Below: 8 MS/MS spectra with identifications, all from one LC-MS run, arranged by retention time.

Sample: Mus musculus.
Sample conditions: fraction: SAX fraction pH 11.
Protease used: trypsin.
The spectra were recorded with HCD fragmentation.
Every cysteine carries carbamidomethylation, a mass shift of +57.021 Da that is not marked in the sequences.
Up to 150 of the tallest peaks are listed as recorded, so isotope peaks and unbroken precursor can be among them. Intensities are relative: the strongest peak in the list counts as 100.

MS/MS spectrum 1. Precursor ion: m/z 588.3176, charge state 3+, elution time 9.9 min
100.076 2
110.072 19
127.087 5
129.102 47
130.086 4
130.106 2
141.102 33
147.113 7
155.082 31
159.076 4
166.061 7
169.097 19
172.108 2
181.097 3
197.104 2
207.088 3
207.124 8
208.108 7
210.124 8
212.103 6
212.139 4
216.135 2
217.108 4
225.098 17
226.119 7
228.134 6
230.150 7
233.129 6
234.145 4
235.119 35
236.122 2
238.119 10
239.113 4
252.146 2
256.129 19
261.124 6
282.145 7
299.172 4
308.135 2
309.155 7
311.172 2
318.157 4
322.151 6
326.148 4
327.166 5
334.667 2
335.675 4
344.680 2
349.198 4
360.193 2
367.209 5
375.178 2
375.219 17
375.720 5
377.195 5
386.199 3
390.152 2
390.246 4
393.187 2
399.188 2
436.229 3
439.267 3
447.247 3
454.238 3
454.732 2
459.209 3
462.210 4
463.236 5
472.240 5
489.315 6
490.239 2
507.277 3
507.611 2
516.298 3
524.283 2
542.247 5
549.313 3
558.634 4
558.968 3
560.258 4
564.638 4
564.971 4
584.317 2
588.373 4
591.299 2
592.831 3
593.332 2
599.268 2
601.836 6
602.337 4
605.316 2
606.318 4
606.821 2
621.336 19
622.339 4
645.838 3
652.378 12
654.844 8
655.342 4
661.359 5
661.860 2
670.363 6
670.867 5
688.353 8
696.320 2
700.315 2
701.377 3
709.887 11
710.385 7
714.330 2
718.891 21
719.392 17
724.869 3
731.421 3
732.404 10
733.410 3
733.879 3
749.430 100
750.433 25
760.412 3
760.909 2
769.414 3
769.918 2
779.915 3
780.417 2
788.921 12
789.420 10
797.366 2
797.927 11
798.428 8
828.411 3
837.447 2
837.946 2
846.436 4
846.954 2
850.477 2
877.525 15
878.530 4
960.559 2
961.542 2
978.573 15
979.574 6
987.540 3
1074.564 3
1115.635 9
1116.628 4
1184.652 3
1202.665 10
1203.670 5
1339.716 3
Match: APGTPHSHTKPYVRSK (almost certain, 99%)
Explained intensity: 78% | Protein's organism: Mus musculus | Order not fixed by the main ion series: none
Marked peaks: 147.113 [y_1] | 234.145 [y_2] | 390.246 [y_3] | 489.315 [y_4] | 652.378 [y_5] | 749.430 [y_6] | 375.219 [y_6^2+] | 877.525 [y_7] | 439.267 [y_7^2+] | 978.573 [y_8] | 1115.635 [y_9] | 1202.665 [y_10] | 601.836 [y_10^2+] | 1339.716 [y_11] | 670.363 [y_11^2+] | 718.891 [y_12^2+] | 769.414 [y_13^2+] | 797.927 [y_14^2+] | 564.638 [y_15^3+] | 169.097 [b_2] | 226.119 [b_3] | 327.166 [b_4] | 393.187 [b_8^2+] | 129.102 [y_1-18] | 130.086 [y_1-17] | 216.135 [y_2-18] | 731.421 [y_6-18] | 732.404 [y_6-17] | 960.559 [y_8-18] | 961.542 [y_8-17] | 549.313 [y_9-18^2+] | 1184.652 [y_10-18] | 592.831 [y_10-18^2+] | 661.359 [y_11-18^2+] | 709.887 [y_12-18^2+] | 760.412 [y_13-18^2+] | 788.921 [y_14-18^2+] | 837.447 [y_15-18^2+] | 208.108 [b_3-18] | 309.155 [b_4-18] | 141.102 [a_2] | 299.172 [a_4] | 127.087 [int. PG-28] | 155.082 [int. PG] | 159.076 [int. GT] | 197.104 [int. HS-28] | 207.088 [int. HS-18] | 207.124 [int. PH-28] | 212.139 [int. TK-18] | 225.098 [int. HS] | 230.150 [int. TK] | 233.129 [int. PY-28] | 235.119 [int. PH] | 238.119 [int. PGT-18] | 239.113 [int. HT] | 256.129 [int. PGT] | 261.124 [int. PY] | 308.135 [int. SHT-18] | 322.151 [int. PHS] | 326.148 [int. SHT] | 349.198 [int. HTK-18] | 360.193 [int. PYV] | 367.209 [int. HTK] | 454.238 [int. SHTK] | 459.209 [int. PHSH] | 490.239 [int. PGTPH] | 560.258 [int. PHSHT] | 688.353 [int. PHSHTK] | 110.072 [imm(H)] | 130.106 [y_1-18 iso1] | 236.122 [int. PH iso1] | 375.720 [y_6^2+ iso1] | 564.971 [y_15^3+ iso1] | 593.332 [y_10-18^2+ iso1] | 602.337 [y_10^2+ iso1] | 661.860 [y_11-18^2+ iso1] | 670.867 [y_11^2+ iso1] | 710.385 [y_12-18^2+ iso1] | 719.392 [y_12^2+ iso1] | 733.410 [y_6-17 iso1] | 750.433 [y_6 iso1] | 760.909 [y_13-18^2+ iso1] | 769.918 [y_13^2+ iso1] | 789.420 [y_14-18^2+ iso1] | 798.428 [y_14^2+ iso1] | 837.946 [y_15-18^2+ iso1] | 878.530 [y_7 iso1] | 979.574 [y_8 iso1] | 1203.670 [y_10 iso1]

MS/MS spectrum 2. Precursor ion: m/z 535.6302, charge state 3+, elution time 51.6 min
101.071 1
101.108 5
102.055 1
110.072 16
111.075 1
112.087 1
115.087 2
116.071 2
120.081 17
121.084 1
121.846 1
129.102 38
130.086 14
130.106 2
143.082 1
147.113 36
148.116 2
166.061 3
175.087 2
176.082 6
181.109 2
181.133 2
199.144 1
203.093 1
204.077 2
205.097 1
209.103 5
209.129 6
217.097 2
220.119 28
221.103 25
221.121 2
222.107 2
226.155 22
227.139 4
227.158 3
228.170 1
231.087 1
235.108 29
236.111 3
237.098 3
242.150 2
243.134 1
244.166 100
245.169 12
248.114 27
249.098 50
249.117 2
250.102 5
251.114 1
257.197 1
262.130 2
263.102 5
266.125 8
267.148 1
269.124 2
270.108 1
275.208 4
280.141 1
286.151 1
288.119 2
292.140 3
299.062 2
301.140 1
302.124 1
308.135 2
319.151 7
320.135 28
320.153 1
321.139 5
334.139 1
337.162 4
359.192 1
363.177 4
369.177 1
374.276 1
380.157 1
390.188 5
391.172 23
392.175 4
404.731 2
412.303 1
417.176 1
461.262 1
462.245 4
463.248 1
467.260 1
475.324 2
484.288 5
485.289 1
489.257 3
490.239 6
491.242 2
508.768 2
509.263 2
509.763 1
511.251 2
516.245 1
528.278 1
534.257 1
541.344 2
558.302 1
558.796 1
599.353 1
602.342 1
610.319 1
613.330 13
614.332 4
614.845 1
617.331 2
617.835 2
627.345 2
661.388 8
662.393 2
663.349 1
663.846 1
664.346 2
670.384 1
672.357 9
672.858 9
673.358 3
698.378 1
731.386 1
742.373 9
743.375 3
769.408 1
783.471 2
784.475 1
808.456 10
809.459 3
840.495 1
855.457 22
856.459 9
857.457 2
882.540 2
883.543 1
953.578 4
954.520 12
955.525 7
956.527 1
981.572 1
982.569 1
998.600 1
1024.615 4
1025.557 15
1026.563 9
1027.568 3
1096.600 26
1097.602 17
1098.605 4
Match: QHAAVLEERVLDPK (highly likely, 90%)
Explained intensity: 55% | Protein's organism: Mus musculus | Order not fixed by the main ion series: Q1-H2, A4-L11
Marked peaks: 147.113 [y_1] | 244.166 [y_2] | 359.192 [y_3] | 670.384 [y_12^2+] | 266.125 [b_2] | 337.162 [b_3] | 129.102 [y_1-18] | 130.086 [y_1-17] | 226.155 [y_2-18] | 227.139 [y_2-17] | 248.114 [b_2-18] | 249.098 [b_2-17] | 319.151 [b_3-18] | 320.135 [b_3-17] | 390.188 [b_4-18] | 391.172 [b_4-17] | 489.257 [b_5-18] | 490.239 [b_5-17] | 602.342 [b_6-18] | 731.386 [b_7-18] | 508.768 [b_9-18^2+] | 509.263 [b_9-17^2+] | 558.302 [b_10-18^2+] | 558.796 [b_10-17^2+] | 614.845 [b_11-18^2+] | 672.357 [b_12-18^2+] | 101.071 [a_1] | 115.087 [int. AA-28] | 143.082 [int. AA] | 181.109 [int. HA-28] | 209.103 [int. HA] | 242.150 [int. AAV] | 243.134 [int. LE] | 280.141 [int. HAA] | 286.151 [int. ER] | 484.288 [int. RVLD] | 528.278 [int. LEER] | 101.108 [imm(K)] | 102.055 [imm(E)] | 110.072 [imm(H)] | 112.087 [imm(R-17)] | 111.075 [imm(H) iso1] | 130.106 [y_1-18 iso1] | 148.116 [y_1 iso1] | 227.158 [y_2-18 iso1] | 245.169 [y_2 iso1] | 249.117 [b_2-18 iso1] | 250.102 [b_2-17 iso1] | 320.153 [b_3-18 iso1] | 321.139 [b_3-17 iso1] | 392.175 [b_4-17 iso1] | 485.289 [int. RVLD iso1] | 491.242 [b_5-17 iso1] | 509.763 [b_9-17^2+ iso1] | 672.858 [b_12-18^2+ iso1] | 673.358 [b_12-18^2+ iso2]

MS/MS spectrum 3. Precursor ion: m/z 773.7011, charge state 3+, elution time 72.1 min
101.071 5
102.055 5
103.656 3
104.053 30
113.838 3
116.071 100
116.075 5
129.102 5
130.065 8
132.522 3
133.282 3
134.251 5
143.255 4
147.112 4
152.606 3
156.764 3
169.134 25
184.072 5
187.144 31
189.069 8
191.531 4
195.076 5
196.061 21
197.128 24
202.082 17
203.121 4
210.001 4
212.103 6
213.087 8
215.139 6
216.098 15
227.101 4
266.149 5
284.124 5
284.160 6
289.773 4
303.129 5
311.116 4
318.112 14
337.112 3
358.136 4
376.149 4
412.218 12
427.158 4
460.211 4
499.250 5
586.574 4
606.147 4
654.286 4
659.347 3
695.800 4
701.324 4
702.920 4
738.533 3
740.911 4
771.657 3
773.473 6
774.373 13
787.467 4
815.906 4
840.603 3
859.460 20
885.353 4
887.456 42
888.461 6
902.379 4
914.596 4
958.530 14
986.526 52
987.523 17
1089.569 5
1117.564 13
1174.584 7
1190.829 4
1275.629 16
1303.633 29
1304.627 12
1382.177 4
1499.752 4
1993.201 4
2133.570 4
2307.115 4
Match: TLNDRSSIVMGEPVSQSSNSNP (highly likely, 90%)
Explained intensity: 71% | Protein's organism: Mus musculus | Order not fixed by the main ion series: T1-L2, N3-I8, P13-V14, S15-N21
Marked peaks: 116.071 [y_1] | 215.139 [b_2] | 887.456 [b_8] | 986.526 [b_9] | 1117.564 [b_10] | 1174.584 [b_11] | 1303.633 [b_12] | 1499.752 [b_14] | 212.103 [y_2-18] | 213.087 [y_2-17] | 902.379 [y_9-17] | 197.128 [b_2-18] | 187.144 [a_2] | 859.460 [a_8] | 958.530 [a_9] | 1089.569 [a_10] | 1275.629 [a_12] | 184.072 [int. SN-18] | 189.069 [int. MG] | 202.082 [int. SN] | 216.098 [int. SQ] | 227.101 [int. EP] | 266.149 [int. PVS-18] | 284.124 [int. GEP] | 284.160 [int. PVS] | 303.129 [int. SQS] | 318.112 [int. MGE] | 376.149 [int. SSNS] | 412.218 [int. PVSQ] | 499.250 [int. PVSQS] | 101.071 [imm(Q)] | 102.055 [imm(E)] | 104.053 [imm(M)] | 888.461 [b_8 iso1] | 987.523 [b_9 iso1] | 1304.627 [b_12 iso1]

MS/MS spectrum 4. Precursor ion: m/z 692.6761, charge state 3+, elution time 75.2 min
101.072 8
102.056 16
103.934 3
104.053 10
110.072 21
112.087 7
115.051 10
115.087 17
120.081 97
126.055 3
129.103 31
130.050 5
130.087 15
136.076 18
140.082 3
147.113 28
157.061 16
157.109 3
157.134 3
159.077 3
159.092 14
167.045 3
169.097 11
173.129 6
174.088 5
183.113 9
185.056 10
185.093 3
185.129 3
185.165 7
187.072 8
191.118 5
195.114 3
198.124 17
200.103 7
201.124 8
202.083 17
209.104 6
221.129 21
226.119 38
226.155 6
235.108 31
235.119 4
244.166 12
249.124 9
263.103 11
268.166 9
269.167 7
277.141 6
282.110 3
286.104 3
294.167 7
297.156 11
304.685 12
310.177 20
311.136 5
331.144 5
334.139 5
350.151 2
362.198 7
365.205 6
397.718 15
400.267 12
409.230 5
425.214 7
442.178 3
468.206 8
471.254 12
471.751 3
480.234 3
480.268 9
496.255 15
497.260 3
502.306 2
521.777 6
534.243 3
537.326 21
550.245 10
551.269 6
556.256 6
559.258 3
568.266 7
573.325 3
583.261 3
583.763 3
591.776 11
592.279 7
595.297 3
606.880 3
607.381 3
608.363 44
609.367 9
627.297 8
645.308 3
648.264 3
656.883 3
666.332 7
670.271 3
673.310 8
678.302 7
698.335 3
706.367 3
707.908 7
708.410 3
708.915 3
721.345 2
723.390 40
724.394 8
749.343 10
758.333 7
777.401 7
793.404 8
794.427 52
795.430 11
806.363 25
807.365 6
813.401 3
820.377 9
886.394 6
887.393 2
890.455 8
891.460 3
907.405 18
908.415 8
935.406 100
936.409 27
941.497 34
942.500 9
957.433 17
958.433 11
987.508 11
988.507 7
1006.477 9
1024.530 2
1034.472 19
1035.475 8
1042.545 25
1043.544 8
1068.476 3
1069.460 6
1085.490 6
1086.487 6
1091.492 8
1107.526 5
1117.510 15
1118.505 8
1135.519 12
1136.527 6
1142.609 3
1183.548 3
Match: DFMRQAGEVTFADAHRPK (almost certain, 99%)
Explained intensity: 65% | Protein's organism: Mus musculus | Order not fixed by the main ion series: D1-F2, M3-R4
Marked peaks: 147.113 [y_1] | 244.166 [y_2] | 400.267 [y_3] | 537.326 [y_4] | 608.363 [y_5] | 304.685 [y_5^2+] | 723.390 [y_6] | 362.198 [y_6^2+] | 794.427 [y_7] | 397.718 [y_7^2+] | 941.497 [y_8] | 471.254 [y_8^2+] | 1042.545 [y_9] | 521.777 [y_9^2+] | 263.103 [b_2] | 550.245 [b_4] | 678.302 [b_5] | 749.343 [b_6] | 806.363 [b_7] | 935.406 [b_8] | 468.206 [b_8^2+] | 1034.472 [b_9] | 1135.519 [b_10] | 568.266 [b_10^2+] | 129.103 [y_1-18] | 130.087 [y_1-17] | 226.155 [y_2-18] | 706.367 [y_6-17] | 777.401 [y_7-17] | 1024.530 [y_9-18] | 331.144 [b_5-17^2+] | 1117.510 [b_10-18] | 559.258 [b_10-18^2+] | 235.108 [a_2] | 721.345 [a_6] | 907.405 [a_8] | 1006.477 [a_9] | 1107.526 [a_10] | 159.077 [int. GE-28] | 173.129 [int. VT-28] | 183.113 [int. VT-18] | 187.072 [int. GE] | 200.103 [int. QA] | 201.124 [int. VT] | 209.104 [int. AH] | 221.129 [int. TF-28] | 249.124 [int. TF] | 294.167 [int. HR] | 334.139 [int. FAD] | 365.205 [int. AHR] | 480.234 [int. DAHR] | 101.072 [imm(Q)] | 102.056 [imm(E)] | 104.053 [imm(M)] | 110.072 [imm(H)] | 112.087 [imm(R-17)] | 120.081 [imm(F)] | 471.751 [y_8^2+ iso1] | 609.367 [y_5 iso1] | 724.394 [y_6 iso1] | 795.430 [y_7 iso1] | 807.365 [b_7 iso1] | 908.415 [a_8 iso1] | 936.409 [b_8 iso1] | 942.500 [y_8 iso1] | 1035.475 [b_9 iso1] | 1043.544 [y_9 iso1] | 1118.505 [b_10-18 iso1] | 1136.527 [b_10 iso1]

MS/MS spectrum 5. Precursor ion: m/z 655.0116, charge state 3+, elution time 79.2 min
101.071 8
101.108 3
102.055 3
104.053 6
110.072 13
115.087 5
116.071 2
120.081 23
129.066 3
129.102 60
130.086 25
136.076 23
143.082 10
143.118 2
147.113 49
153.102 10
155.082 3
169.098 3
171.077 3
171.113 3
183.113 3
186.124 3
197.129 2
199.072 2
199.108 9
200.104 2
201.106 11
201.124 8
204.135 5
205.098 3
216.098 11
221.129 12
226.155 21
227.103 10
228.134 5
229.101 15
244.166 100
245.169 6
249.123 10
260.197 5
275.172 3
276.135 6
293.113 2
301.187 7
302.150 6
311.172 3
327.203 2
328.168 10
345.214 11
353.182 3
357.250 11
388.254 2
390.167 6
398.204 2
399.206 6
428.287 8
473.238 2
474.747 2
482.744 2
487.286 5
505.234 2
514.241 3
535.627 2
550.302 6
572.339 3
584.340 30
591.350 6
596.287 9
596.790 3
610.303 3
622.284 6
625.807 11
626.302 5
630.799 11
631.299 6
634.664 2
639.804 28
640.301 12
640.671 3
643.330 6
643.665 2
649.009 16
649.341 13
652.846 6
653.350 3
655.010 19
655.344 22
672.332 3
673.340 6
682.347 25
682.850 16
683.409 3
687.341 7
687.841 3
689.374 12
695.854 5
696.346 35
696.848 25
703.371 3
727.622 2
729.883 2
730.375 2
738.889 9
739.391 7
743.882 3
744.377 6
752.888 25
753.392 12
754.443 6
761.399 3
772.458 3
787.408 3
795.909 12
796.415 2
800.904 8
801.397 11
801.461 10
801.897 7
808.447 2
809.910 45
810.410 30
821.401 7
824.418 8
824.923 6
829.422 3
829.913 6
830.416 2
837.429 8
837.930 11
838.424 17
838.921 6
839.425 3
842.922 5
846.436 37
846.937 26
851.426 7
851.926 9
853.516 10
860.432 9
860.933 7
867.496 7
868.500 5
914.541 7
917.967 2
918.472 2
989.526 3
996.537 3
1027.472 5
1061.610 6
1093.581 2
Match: QADRRQSMAFSILNTPK (highly likely, 90%)
Explained intensity: 55% | Protein's organism: Mus musculus | Order not fixed by the main ion series: Q1-A2, R4-F10
Marked peaks: 147.113 [y_1] | 244.166 [y_2] | 345.214 [y_3] | 572.339 [y_5] | 772.458 [y_7] | 550.302 [y_14^3+] | 200.104 [b_2] | 596.287 [b_10^2+] | 639.804 [b_11^2+] | 696.346 [b_12^2+] | 752.888 [b_13^2+] | 809.910 [b_14^2+] | 860.432 [b_15^2+] | 129.102 [y_1-18] | 130.086 [y_1-17] | 226.155 [y_2-18] | 327.203 [y_3-18] | 221.129 [y_4-18^2+] | 754.443 [y_7-18] | 610.303 [b_5-17] | 824.418 [b_7-18] | 1027.472 [b_9-17] | 514.241 [b_9-17^2+] | 630.799 [b_11-18^2+] | 687.341 [b_12-18^2+] | 743.882 [b_13-18^2+] | 744.377 [b_13-17^2+] | 800.904 [b_14-18^2+] | 801.397 [b_14-17^2+] | 851.426 [b_15-18^2+] | 851.926 [b_15-17^2+] | 101.071 [a_1] | 649.009 [parent-18^3+] | 655.010 [parent^3+] | 171.113 [int. TP-28] | 183.113 [int. SI-18] | 199.108 [int. TP] | 201.124 [int. SI] | 228.134 [int. LN] | 101.108 [imm(K)] | 104.053 [imm(M)] | 120.081 [imm(F)] | 245.169 [y_2 iso1] | 596.790 [b_10^2+ iso1] | 631.299 [b_11-18^2+ iso1] | 640.301 [b_11^2+ iso1] | 649.341 [parent-18^3+ iso1] | 655.344 [parent^3+ iso1] | 687.841 [b_12-18^2+ iso1] | 696.848 [b_12^2+ iso1] | 753.392 [b_13^2+ iso1] | 801.897 [b_14-17^2+ iso1] | 810.410 [b_14^2+ iso1] | 860.933 [b_15^2+ iso1]
Probable second peptide in the scan: TNPEYIYAPLK, 2+, precursor 654.84. Ions: 216.098 [b_2] | 260.197 [y_2] | 357.250 [y_3] | 428.287 [y_4] | 591.350 [y_5] | 867.496 [y_7] | 996.537 [y_8]

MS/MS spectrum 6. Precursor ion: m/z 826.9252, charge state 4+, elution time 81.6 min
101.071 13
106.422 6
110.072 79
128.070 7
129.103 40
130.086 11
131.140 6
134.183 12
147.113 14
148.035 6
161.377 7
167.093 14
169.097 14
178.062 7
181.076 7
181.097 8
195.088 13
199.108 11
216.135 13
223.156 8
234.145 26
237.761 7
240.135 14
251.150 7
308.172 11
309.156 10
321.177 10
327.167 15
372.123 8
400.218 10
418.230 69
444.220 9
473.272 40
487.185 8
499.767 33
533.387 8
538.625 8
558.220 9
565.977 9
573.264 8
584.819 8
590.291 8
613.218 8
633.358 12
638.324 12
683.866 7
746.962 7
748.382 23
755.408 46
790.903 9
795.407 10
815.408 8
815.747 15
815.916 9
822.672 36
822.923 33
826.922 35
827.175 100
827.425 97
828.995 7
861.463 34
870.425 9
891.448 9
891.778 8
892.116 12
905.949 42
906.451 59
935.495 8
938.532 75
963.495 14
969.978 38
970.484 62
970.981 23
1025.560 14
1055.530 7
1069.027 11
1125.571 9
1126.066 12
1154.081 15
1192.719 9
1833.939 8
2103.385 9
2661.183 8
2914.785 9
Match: [+42.0106]-SSARTPLPTLNERDTEQPTLGHLDSKPSSK (almost certain, 99%)
Explained intensity: 74% | Protein's organism: Mus musculus | Order not fixed by the main ion series: S1-R4, T5-L7, P8-D14, T15-E16, P18-T19, S25-K26
Marked peaks: 147.113 [y_1] | 234.145 [y_2] | 321.177 [y_3] | 418.230 [y_4] | 633.358 [y_6] | 748.382 [y_7] | 861.463 [y_8] | 499.767 [y_9^2+] | 584.819 [y_11^2+] | 683.866 [y_13^2+] | 444.220 [b_4] | 755.408 [b_7] | 790.903 [b_14^2+] | 905.949 [b_16^2+] | 969.978 [b_17^2+] | 1069.027 [b_19^2+] | 1125.571 [b_20^2+] | 1154.081 [b_21^2+] | 815.408 [b_22^3+] | 891.448 [b_24^3+] | 129.103 [y_1-18] | 130.086 [y_1-17] | 216.135 [y_2-18] | 400.218 [y_4-18] | 935.495 [b_9-18] | 822.672 [parent-17^4+] | 826.922 [parent^4+] | 167.093 [int. GH-28] | 181.097 [int. TP-18] | 195.088 [int. GH] | 199.108 [int. TP] | 223.156 [int. HL-28] | 251.150 [int. HL] | 308.172 [int. LGH] | 309.156 [int. QPT-18] | 327.167 [int. QPT] | 101.071 [imm(Q)] | 110.072 [imm(H)] | 815.747 [b_22^3+ iso1] | 822.923 [parent-17^4+ iso1] | 827.175 [parent^4+ iso1] | 827.425 [parent^4+ iso2] | 891.778 [b_24^3+ iso1] | 892.116 [b_24^3+ iso2] | 906.451 [b_16^2+ iso1] | 970.484 [b_17^2+ iso1] | 970.981 [b_17^2+ iso2] | 1126.066 [b_20^2+ iso1]

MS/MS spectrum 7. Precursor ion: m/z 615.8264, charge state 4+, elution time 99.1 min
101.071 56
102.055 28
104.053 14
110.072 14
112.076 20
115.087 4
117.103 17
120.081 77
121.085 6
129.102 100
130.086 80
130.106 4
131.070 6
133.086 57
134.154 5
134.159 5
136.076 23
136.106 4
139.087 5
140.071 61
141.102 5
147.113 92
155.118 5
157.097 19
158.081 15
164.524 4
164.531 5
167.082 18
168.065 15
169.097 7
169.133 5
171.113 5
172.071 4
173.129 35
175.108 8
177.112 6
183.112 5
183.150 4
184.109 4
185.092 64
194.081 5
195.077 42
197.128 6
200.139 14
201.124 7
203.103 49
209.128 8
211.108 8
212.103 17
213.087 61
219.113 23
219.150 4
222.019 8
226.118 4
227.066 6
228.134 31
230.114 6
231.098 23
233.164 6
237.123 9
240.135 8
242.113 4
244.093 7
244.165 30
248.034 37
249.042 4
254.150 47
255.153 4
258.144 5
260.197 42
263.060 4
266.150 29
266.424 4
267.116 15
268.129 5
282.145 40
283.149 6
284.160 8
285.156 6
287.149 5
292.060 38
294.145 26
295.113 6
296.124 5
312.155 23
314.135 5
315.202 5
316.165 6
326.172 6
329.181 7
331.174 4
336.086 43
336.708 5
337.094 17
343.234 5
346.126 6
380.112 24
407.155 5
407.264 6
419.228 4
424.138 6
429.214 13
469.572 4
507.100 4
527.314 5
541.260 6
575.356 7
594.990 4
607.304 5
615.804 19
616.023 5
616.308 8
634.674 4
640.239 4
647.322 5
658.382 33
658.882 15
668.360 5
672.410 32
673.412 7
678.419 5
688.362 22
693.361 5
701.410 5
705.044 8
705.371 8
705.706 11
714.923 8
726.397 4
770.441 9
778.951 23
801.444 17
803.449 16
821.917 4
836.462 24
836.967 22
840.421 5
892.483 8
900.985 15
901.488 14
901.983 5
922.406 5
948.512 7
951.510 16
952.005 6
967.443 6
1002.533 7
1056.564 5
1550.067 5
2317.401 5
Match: ETVQTTEDQILKRDMPPAFIK (almost certain, 99%)
Explained intensity: 43% | Order not fixed by the main ion series: E1-T2, V3-Q4, L11-D14, P17-A18
Marked peaks: 147.113 [y_1] | 260.197 [y_2] | 407.264 [y_3] | 575.356 [y_5] | 672.410 [y_6] | 336.708 [y_6^2+] | 803.449 [y_7] | 658.382 [y_11^2+] | 714.923 [y_12^2+] | 778.951 [y_13^2+] | 836.462 [y_14^2+] | 900.985 [y_15^2+] | 951.510 [y_16^2+] | 634.674 [y_16^3+] | 668.360 [y_17^3+] | 231.098 [b_2] | 129.102 [y_1-18] | 130.086 [y_1-17] | 1056.564 [y_9-18] | 770.441 [y_13-17^2+] | 892.483 [y_15-17^2+] | 213.087 [b_2-18] | 312.155 [b_3-18] | 541.260 [b_5-18] | 102.055 [a_1] | 203.103 [a_2] | 266.150 [int. PPA] | 316.165 [int. PAF] | 329.181 [int. TVQ] | 346.126 [int. TED] | 101.071 [imm(Q)] | 104.053 [imm(M)] | 120.081 [imm(F)] | 121.085 [imm(F) iso1] | 130.106 [y_1-18 iso1] | 658.882 [y_11^2+ iso1] | 673.412 [y_6 iso1] | 836.967 [y_14^2+ iso1] | 901.488 [y_15^2+ iso1] | 901.983 [y_15^2+ iso2] | 952.005 [y_16^2+ iso1]

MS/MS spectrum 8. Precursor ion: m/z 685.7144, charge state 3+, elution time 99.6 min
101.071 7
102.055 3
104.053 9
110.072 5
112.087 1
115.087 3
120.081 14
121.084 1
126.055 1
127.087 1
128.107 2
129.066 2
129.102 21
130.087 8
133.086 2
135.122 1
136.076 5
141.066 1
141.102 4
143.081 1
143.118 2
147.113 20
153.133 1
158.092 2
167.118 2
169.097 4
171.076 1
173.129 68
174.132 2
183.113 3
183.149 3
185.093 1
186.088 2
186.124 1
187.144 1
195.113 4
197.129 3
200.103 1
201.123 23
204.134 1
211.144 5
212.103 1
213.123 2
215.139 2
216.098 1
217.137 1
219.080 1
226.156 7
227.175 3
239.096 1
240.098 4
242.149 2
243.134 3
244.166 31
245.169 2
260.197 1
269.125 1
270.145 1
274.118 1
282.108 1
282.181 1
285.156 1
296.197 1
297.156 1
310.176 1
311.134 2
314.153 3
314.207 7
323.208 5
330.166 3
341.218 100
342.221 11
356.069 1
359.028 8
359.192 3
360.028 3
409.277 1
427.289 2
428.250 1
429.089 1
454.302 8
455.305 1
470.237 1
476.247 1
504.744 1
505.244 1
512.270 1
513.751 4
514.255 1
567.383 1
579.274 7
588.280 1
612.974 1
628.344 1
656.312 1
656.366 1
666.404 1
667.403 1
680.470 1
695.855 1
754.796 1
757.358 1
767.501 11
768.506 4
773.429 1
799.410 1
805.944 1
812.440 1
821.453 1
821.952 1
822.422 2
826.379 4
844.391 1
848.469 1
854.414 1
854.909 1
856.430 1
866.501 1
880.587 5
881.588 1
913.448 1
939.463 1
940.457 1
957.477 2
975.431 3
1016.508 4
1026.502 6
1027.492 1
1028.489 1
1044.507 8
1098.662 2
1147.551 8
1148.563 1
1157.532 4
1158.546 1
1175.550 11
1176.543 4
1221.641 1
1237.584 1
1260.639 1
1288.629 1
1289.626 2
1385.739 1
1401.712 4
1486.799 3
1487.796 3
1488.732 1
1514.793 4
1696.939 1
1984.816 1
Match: SLEAARGNGTSMISLIIPPK (almost certain, 99%)
Explained intensity: 73% | Protein's organism: Mus musculus | Order not fixed by the main ion series: S1-L2, A4-R6, G7-N8
Marked peaks: 147.113 [y_1] | 244.166 [y_2] | 341.218 [y_3] | 454.302 [y_4] | 567.383 [y_5] | 680.470 [y_6] | 767.501 [y_7] | 880.587 [y_8] | 1098.662 [y_10] | 201.123 [b_2] | 330.166 [b_3] | 628.344 [b_6] | 799.410 [b_8] | 856.430 [b_9] | 957.477 [b_10] | 1044.507 [b_11] | 1175.550 [b_12] | 588.280 [b_12^2+] | 1288.629 [b_13] | 1488.732 [b_15] | 129.102 [y_1-18] | 130.087 [y_1-17] | 226.156 [y_2-18] | 323.208 [y_3-18] | 183.113 [b_2-18] | 939.463 [b_10-18] | 470.237 [b_10-18^2+] | 1026.502 [b_11-18] | 1027.492 [b_11-17] | 513.751 [b_11-18^2+] | 1157.532 [b_12-18] | 579.274 [b_12-18^2+] | 173.129 [a_2] | 1016.508 [a_11] | 1147.551 [a_12] | 1260.639 [a_13] | 115.087 [int. AA-28] | 143.081 [int. AA] | 167.118 [int. PP-28] | 183.149 [int. IP-28] | 195.113 [int. PP] | 211.144 [int. IP] | 215.139 [int. LE-28] | 219.080 [int. SM] | 227.175 [int. LI] | 243.134 [int. LE] | 296.197 [int. ISL-18] | 314.207 [int. ISL] | 427.289 [int. ISLI] | 102.055 [imm(E)] | 104.053 [imm(M)] | 112.087 [imm(R-17)] | 174.132 [a_2 iso1] | 245.169 [y_2 iso1] | 342.221 [y_3 iso1] | 455.305 [y_4 iso1] | 514.255 [b_11-18^2+ iso1] | 768.506 [y_7 iso1] | 881.588 [y_8 iso1] | 1028.489 [b_11-17 iso1] | 1148.563 [a_12 iso1] | 1176.543 [b_12 iso1] | 1289.626 [b_13 iso1]